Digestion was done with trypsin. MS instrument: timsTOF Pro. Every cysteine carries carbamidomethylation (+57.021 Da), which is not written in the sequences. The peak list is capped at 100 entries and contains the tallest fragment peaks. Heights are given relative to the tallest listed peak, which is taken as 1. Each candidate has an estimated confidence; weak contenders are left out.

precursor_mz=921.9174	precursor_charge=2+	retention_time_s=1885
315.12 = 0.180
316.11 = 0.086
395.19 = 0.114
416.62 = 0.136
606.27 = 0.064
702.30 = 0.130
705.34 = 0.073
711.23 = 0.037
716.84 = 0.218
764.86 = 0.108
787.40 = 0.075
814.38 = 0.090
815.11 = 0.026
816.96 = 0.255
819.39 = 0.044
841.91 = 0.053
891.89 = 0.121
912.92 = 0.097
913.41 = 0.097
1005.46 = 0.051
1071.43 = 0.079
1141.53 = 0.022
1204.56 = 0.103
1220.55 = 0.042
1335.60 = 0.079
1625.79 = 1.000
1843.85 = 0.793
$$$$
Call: CGPPPPVNNADTVEM(ox)TK
Reliability: confident, 99%
PTMs: oxidation on M15
Formula: C76H123N21O28S2
Calculated mass: 1841.8288 Da
Precursor error: -4.6 ppm
Backbone bonds with an ion: 8 of 16
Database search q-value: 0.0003
Observed mass: 1841.820 Da
Fragment ions: [(315.12, "b3"), (395.19, "y3"), (606.27, "b6"), (705.34, "b7"), (764.86, "y14++"), (819.39, "b8"), (841.91, "y16++"), (912.92, "prec-H2O++"), (913.41, "prec-NH3++"), (1220.55, "b12"), (1625.79, "y15")]